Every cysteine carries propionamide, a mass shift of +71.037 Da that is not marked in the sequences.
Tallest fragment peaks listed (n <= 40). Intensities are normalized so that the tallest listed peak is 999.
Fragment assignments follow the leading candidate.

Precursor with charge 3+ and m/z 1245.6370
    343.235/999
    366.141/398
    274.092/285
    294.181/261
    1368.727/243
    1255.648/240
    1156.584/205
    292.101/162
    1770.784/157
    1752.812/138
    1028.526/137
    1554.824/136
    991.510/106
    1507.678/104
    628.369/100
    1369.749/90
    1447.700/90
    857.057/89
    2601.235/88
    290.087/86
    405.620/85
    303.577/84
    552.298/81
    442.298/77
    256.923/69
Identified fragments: 343.235 is y3; 442.298 is y4; 628.369 is y6; 991.510 is b9; 1028.526 is y10; 1156.584 is y11; 1255.648 is y12; 1368.727 is y13; 1554.824 is y15; 1752.812 is b16-H2O; 1770.784 is b16
Proposed peptide: YTLNDTGLLGDDVEYTPLTVSVIVQDEGVDAVPVK
Reliability: 90%
PTMs: none
Chemical formula: C166H264N38O59
Calculated mass: 3733.8826 Da
Precursor mass error: +1.8 ppm
Intensity explained: 56%
Backbone bonds with an ion: 10 of 34
Source protein: Plexin-B2 (PLXNB2, G3X755)
Position in protein: 1546-1580
Protein's organism: Bos taurus
Precursor neutral mass: 3733.889 Da
Order not fixed by the main ion series: Y1-L9, G10-T16, P17-V20, S21-V22, D26-V29, D30-A31, P33-K35

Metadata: The sample is from Bos taurus. Protein digestion was performed with trypsin. The spectra were recorded on Q Exactive HF.